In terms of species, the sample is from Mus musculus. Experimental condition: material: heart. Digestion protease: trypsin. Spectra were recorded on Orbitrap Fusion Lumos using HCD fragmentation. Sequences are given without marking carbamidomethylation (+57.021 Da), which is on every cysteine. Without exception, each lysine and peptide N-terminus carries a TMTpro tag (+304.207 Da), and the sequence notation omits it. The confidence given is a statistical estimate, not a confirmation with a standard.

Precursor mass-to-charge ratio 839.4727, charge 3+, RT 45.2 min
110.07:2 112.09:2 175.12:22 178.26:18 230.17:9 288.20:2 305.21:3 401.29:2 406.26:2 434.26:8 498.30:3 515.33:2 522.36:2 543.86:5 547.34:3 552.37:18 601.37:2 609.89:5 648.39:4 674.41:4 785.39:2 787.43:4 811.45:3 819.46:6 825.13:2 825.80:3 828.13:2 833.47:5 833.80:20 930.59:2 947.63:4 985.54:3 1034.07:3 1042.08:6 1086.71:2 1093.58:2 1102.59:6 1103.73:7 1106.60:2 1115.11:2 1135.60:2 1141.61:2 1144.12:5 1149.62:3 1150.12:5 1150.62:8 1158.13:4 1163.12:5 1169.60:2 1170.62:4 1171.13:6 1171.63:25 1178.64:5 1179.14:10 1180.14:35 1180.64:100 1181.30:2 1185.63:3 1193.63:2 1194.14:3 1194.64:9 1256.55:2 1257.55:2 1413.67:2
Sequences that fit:
* ELTYQTEEDRKNILR (0.50)
* ELTYQTEEDRKNLLR (0.50)
Peak assignments (first sequence):
| m/z | ion |
|---|---|
| 112.09 | imm. R-NH3 |
| 175.12 | y1 |
| 288.20 | y2 |
| 305.21 | cleaved tag |
| 401.29 | y3 |
| 406.26 | a1 |
| 434.26 | b1 |
| 498.30 | y4-NH3 |
| 515.33 | y4 |
| 543.86 | y6-NH3 2+ |
| 547.34 | b2 |
| 552.37 | y6 2+ |
| 601.37 | y7-NH3 2+ |
| 609.89 | y7 2+ |
| 648.39 | b3 |
| 674.41 | y8 2+ |
| 785.39 | b10 2+ |
| 811.45 | b4 |
| 833.47 | precursor-H2O 3+ |
| 833.80 | precursor-NH3 3+ |
| 947.63 | y5 |
| 985.54 | y13 2+ |
| 1042.08 | y14 2+ |
| 1086.71 | y6-NH3 |
| 1103.73 | y6 |
| 1106.60 | b13-NH3 2+ |
| 1115.11 | b13 2+ |
| 1141.61 | a7 |
| 1169.60 | b7 |
| 1413.67 | b9 |